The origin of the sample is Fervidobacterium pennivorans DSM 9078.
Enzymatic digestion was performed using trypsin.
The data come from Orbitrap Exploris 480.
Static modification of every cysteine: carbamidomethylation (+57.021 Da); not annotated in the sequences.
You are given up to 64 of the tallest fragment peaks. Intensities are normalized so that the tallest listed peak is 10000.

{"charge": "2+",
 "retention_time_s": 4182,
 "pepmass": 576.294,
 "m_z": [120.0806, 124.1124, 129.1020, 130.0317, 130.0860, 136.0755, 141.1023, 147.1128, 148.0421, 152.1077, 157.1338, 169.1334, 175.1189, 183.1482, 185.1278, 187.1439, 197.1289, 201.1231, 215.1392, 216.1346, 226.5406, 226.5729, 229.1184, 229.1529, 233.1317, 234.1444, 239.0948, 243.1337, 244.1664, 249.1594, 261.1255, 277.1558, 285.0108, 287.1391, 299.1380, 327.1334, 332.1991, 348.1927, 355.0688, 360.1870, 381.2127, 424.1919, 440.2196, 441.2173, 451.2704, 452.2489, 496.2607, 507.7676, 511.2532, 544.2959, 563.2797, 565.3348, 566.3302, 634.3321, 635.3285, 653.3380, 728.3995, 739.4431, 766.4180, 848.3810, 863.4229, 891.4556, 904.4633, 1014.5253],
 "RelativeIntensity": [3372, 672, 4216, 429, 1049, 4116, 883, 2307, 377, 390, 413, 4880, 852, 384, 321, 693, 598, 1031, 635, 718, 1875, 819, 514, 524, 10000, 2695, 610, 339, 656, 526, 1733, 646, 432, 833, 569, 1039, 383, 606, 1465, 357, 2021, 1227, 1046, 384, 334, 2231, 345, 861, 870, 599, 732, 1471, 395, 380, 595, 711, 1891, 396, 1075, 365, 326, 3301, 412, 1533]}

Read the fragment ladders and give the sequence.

Precursor record: m/z 576.294 | charge 2+ | neutral mass 1150.573 Da.

Here is the y series, read from the C-terminus and starting from water plus a proton (19.018):
y1 147.1128: +128.0950 = K
y2 234.1444: +87.0316 = S
y3 381.2127: +147.0683 = F
y4 452.2489: +71.0362 = A
y5 565.3348: +113.0859 = L/I
y6 728.3995: +163.0647 = Y
y7 891.4556: +163.0561 = Y
Last y ion to whole peptide (MH+): 260.13 = a gap that fits L/I + M(+15.99), or P + Y (order open)

b ladder from the N-terminus, baseline proton = 1.007:
b2 261.1255: +260.1182 = a gap that fits L/I + M(+15.99), or P + Y (order open)
b3 424.1919: +163.0664 = Y

What the steps support is (260.1182 Da)YYLAFSK; they leave the rest open. L is written for L/I.

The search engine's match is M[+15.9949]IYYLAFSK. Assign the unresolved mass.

260.1182: M[+15.9949]I, 260.119 by calculation
Whole peptide: calculated 1150.573 Da, measured 1150.573.

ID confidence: 0.99
Ions assigned: 233.1317: a_2, 129.1020: y_1-H2O, 136.0755: immonium Y, 120.0806: immonium F, 891.4556: y_7, 234.1444: y_2, 147.1128: y_1, 452.2489: y_4, 381.2127: y_3, 728.3995: y_6, 261.1255: b_2, 565.3348: y_5, 424.1919: b_3, 130.0860: y_1-NH3, 440.2196: internal IYY, 327.1334: internal YY, 511.2532: internal YYLA, 216.1346: y_2-H2O, 277.1558: internal IY, 348.1927: internal YLA, 544.2959: parent-CH4SO++, 197.1289: b_2-CH4SO, 299.1380: internal YY-CO, 249.1594: internal IY-CO, 157.1338: internal LA-CO, 332.1991: internal LAF, 185.1278: internal LA